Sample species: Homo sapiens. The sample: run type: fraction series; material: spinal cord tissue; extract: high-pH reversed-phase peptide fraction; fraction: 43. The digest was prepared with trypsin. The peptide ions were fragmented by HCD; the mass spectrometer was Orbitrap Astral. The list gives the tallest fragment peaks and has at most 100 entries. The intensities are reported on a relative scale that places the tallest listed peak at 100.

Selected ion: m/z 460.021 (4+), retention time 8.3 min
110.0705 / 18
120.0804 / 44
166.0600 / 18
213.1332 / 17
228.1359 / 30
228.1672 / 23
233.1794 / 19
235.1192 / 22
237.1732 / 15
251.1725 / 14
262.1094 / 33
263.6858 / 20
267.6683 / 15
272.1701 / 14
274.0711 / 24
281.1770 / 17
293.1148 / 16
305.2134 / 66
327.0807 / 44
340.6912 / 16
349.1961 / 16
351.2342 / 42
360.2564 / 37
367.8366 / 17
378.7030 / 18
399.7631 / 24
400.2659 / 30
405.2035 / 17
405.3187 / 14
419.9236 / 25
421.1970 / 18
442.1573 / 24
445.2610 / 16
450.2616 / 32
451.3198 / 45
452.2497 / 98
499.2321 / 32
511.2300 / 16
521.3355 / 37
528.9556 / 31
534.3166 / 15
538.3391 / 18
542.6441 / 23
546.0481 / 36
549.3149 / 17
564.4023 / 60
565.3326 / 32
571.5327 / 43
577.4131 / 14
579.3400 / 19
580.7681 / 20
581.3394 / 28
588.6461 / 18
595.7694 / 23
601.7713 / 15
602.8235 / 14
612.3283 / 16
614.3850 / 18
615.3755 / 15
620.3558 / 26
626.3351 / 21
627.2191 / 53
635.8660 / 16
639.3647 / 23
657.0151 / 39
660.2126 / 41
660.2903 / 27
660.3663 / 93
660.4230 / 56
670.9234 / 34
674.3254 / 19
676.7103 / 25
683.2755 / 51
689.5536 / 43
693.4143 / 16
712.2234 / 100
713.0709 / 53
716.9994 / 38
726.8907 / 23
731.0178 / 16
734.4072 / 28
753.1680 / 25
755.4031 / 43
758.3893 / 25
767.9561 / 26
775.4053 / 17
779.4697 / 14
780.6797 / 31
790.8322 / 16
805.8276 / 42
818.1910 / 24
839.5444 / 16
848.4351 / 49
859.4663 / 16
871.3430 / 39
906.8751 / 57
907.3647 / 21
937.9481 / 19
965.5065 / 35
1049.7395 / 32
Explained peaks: 452.25 b1, 305.21 cleaved tag, 564.40 y2, 451.32 y1, 120.08 imm(F), 351.23 y3²⁺, 565.33 b2, 399.76 y4²⁺, 110.07 imm(H), 693.41 y9²⁺, 615.38 b3-CH4SO
Proposed peptides:
1) [TMTpro]-M[Oxidation]LNFNVPHIK[TMTpro] | fairly confident, 90%
Modifications: a TMTpro tag on the N-terminus, oxidation on M1 and a TMTpro tag on K10
Calculated monoisotopic mass: 1836.0577 Da
Backbone bonds with an ion: 6 of 9
Source protein: Sec1 family domain-containing protein 1 (SCFD1, Q8WVM8)
Organism: Homo sapiens
Order taken from the database: N3-V6